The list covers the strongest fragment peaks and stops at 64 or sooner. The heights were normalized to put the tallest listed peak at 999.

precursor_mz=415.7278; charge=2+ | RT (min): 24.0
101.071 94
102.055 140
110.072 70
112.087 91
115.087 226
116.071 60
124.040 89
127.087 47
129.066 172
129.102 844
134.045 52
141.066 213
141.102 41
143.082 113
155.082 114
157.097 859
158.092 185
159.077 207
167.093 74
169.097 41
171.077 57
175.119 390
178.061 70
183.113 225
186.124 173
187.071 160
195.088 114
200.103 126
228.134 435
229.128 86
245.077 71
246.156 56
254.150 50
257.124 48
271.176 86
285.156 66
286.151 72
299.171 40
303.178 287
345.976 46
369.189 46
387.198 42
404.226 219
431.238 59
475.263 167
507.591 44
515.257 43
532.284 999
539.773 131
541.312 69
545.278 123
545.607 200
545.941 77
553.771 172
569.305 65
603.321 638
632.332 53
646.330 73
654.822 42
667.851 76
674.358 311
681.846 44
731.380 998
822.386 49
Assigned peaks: 175.119 y1 +R, 246.156 y2 +A, 303.178 y3 +G, 404.226 y4 +T, 475.263 y5 +A, 532.284 y6 +G, 603.321 y7 +A, 674.358 y8 +A, 731.380 y9 +G, 157.097 b2 +VG, 228.134 b3 +A, 299.171 b4 +A, 158.092 y1-NH3, 229.128 y2-NH3, 286.151 y3-NH3, 387.198 y4-NH3, 515.257 y6-NH3, 129.102 a2, 271.176 a4, 101.071 int. GA-CO, 115.087 int. AA-CO, 129.066 int. GA, 141.066 int. TG-H2O, 143.082 int. AA, 159.077 int. TG, 200.103 int. GAA, 257.124 int. GAAG, 112.087 imm R-NH3
Proposed peptides:
#1 VGAAGATGAR, near certain
Mods: none
Molecular formula: C33H59N13O12
Precursor error: +0.5 ppm
Source protein: Collagen alpha-2(I) chain (COL1A2, P08123)
Location: 333-342
Taxon: Homo sapiens
Measured neutral mass: 829.441 Da
Residues whose order the peaks leave open: none

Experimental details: The sample is from Homo sapiens. The fragmentation method was HCD.